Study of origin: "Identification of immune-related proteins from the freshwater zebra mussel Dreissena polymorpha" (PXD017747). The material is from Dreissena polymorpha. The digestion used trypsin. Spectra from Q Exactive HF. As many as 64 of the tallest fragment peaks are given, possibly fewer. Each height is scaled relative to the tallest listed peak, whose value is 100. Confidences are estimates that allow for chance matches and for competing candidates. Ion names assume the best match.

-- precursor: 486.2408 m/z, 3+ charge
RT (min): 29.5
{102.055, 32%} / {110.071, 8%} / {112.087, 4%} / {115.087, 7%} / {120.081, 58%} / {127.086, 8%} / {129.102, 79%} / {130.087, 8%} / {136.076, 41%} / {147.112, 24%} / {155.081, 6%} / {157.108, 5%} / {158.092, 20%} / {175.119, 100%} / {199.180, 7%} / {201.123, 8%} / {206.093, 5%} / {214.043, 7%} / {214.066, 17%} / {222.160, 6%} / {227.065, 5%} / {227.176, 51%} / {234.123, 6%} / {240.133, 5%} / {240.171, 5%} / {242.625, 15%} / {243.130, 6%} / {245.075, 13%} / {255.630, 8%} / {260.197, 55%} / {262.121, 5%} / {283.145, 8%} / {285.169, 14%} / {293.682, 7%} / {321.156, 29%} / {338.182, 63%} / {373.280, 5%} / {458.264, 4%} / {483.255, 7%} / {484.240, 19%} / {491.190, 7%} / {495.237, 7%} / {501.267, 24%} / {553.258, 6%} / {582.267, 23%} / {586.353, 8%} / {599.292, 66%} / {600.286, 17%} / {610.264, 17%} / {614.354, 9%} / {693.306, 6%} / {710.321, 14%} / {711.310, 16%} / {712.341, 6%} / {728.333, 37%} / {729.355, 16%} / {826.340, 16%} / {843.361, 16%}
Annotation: 102.06 imm E; 112.09 imm R-NH3; 120.08 imm F; 129.10 b2^2+; 136.08 imm Y; 157.11 y1-H2O; 158.09 y1-NH3; 175.12 y1; 227.07 internal ED-H2O; 234.12 internal NF-CO; 240.17 b2-NH3; 242.63 b4-NH3^2+; 243.13 y3^2+; 245.08 internal ED; 262.12 internal NF; 321.16 y2-NH3; 338.18 y2; 483.26 b4-H2O; 484.24 b4-NH3; 501.27 b4; 582.27 y4-NH3; 586.35 a5; 599.29 y4; 614.35 b5; 710.32 y5-H2O; 711.31 y5-NH3; 712.34 b6-NH3; 728.33 y5; 826.34 y6-NH3; 843.36 y6
Putative IDs:
#1 KKEDLDENFYR: very strong
Modifications: none
Molecular formula: C64H97N17O22
Calculated monoisotopic mass: 1455.6994 Da
Precursor mass error: +0.8 ppm
Intensity explained: 69%
Cleavages seen: 8 of 10
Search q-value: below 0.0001
Species: Dreissena polymorpha
Measured neutral mass: 1455.701 Da
Residues whose order the peaks leave open: E3-D4